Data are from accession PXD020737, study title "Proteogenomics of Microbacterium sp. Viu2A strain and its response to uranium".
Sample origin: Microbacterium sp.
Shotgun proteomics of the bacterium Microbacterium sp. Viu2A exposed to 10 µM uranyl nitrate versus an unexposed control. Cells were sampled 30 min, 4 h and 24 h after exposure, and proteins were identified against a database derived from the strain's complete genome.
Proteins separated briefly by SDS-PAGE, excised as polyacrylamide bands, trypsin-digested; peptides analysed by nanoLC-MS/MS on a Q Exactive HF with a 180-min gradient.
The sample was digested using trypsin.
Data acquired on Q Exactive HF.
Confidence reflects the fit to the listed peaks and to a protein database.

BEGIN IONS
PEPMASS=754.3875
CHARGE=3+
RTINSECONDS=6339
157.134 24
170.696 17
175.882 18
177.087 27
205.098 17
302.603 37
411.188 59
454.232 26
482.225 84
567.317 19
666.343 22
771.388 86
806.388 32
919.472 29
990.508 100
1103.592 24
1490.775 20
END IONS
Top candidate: KGWDYGVIALSTQAPPSEALAS
Reliability: fairly confident
Also possible: none
Formula: C102H157N25O33
Backbone bonds with an ion: 6 of 21
Order not shown by the fragments: K1-V7, S11-A14, P15-L20, A21-S22
Peak labels: 990.508 -> b9, 771.388 -> y8, 482.225 -> internal PPSEA, 411.188 -> internal PPSE, 806.388 -> b7, 919.472 -> b8, 177.087 -> y2, 1103.592 -> b10, 1490.775 -> b14